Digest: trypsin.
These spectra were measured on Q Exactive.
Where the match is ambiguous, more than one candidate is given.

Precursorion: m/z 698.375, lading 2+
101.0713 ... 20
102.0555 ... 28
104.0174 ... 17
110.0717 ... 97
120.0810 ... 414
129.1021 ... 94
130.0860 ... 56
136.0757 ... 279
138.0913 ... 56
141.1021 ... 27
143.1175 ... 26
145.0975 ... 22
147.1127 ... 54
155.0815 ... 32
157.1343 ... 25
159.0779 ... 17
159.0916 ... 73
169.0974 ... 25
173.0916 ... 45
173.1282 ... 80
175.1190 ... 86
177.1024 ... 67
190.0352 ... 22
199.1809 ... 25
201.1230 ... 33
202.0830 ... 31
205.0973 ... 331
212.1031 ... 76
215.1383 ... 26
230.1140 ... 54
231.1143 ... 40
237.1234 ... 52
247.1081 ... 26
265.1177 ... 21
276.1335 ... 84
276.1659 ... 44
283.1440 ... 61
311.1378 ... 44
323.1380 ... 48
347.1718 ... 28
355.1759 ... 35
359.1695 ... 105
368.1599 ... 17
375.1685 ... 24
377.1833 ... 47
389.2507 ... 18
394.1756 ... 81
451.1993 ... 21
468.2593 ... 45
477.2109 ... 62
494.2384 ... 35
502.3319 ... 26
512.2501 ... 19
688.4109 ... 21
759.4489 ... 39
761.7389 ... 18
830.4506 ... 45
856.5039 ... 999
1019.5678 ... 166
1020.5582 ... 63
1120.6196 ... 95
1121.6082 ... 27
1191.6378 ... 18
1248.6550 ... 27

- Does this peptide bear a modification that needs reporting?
  The answer is no.

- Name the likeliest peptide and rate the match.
  FGATYPAWLITR
Probability: 99%

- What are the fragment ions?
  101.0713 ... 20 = none
102.0555 ... 28 = none
104.0174 ... 17 = none
110.0717 ... 97 = none
120.0810 ... 414 = F immonium
129.1021 ... 94 = none
130.0860 ... 56 = none
136.0757 ... 279 = Y immonium
138.0913 ... 56 = none
141.1021 ... 27 = PA-CO internal
143.1175 ... 26 = none
145.0975 ... 22 = AT-CO internal
147.1127 ... 54 = none
155.0815 ... 32 = AT-H2O internal
157.1343 ... 25 = none
159.0779 ... 17 = none
159.0916 ... 73 = W immonium
169.0974 ... 25 = PA internal
173.0916 ... 45 = AT internal
173.1282 ... 80 = none
175.1190 ... 86 = y1
177.1024 ... 67 = a2
190.0352 ... 22 = none
199.1809 ... 25 = none
201.1230 ... 33 = none
202.0830 ... 31 = none
205.0973 ... 331 = b2
212.1031 ... 76 = GAT-H2O internal
215.1383 ... 26 = IT internal
230.1140 ... 54 = GAT internal
231.1143 ... 40 = none
237.1234 ... 52 = TY-CO internal
247.1081 ... 26 = TY-H2O internal
265.1177 ... 21 = TY internal
276.1335 ... 84 = b3
276.1659 ... 44 = y2
283.1440 ... 61 = none
311.1378 ... 44 = none
323.1380 ... 48 = none
347.1718 ... 28 = none
355.1759 ... 35 = PAW internal
359.1695 ... 105 = b4-H2O
368.1599 ... 17 = none
375.1685 ... 24 = none
377.1833 ... 47 = b4
389.2507 ... 18 = y3
394.1756 ... 81 = none
451.1993 ... 21 = none
468.2593 ... 45 = PAWL internal
477.2109 ... 62 = none
494.2384 ... 35 = none
502.3319 ... 26 = y4
512.2501 ... 19 = none
688.4109 ... 21 = y5
759.4489 ... 39 = y6
761.7389 ... 18 = none
830.4506 ... 45 = none
856.5039 ... 999 = y7
1019.5678 ... 166 = y8
1020.5582 ... 63 = none
1120.6196 ... 95 = y9
1121.6082 ... 27 = none
1191.6378 ... 18 = y10
1248.6550 ... 27 = none

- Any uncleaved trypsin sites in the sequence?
  Zero missed sites.

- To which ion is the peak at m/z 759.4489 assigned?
  The peak at m/z 759.4489 belongs to y6, i.e. the last 6 residues (AWLITR), charge 1+.